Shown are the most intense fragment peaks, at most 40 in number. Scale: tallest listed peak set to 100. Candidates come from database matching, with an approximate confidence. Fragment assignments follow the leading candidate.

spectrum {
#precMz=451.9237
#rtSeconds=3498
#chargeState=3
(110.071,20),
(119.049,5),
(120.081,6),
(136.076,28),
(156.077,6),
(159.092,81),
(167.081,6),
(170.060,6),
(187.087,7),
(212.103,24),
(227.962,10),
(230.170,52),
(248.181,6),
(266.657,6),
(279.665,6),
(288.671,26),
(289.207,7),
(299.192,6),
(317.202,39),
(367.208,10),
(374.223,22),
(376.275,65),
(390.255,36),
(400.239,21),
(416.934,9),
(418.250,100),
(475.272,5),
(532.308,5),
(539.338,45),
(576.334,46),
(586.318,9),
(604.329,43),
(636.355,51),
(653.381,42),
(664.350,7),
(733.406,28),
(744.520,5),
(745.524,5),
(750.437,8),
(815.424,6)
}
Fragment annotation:
376.275,y1 +K[+229.1629]
539.338,y2 +Y
653.381,y3 +N
750.437,y4 +P
317.202,b1 +[+229.1629]-S
418.250,b2 +T
604.329,b3 +W
815.424,b5 +PN
636.355,y3-NH3
733.406,y4-NH3
367.208,y4-NH3(2+)
400.239,b2-H2O
586.318,b3-H2O
289.207,a1
390.255,a2
576.334,a3
212.103,internal PN
136.076,imm(Y)
159.092,imm(W)
230.170,cleaved tag
Putative peptide: [+229.1629]-STWPNYK[+229.1629]
Match confidence: 99%
Modifications: a TMT 6/10/11-plex tag on the N-terminus and a TMT 6/10/11-plex tag on K7
Share of listed intensity explained: 81%
Backbone bonds with an ion: 6 of 6
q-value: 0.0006
Stretches of unproven order: none

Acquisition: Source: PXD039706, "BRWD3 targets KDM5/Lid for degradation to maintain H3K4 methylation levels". The sample analysed here came from Drosophila melanogaster. Experimental condition: material: embryos; time: 18-24 h after egg laying; extract: anti-HA immunoprecipitation; mixed conditions: BRWD3-HA IP and Oregon-R control IP, 3 replicates each. The enzyme used for digestion was trypsin. Peptides were fragmented with HCD and the spectra were recorded on Orbitrap Fusion.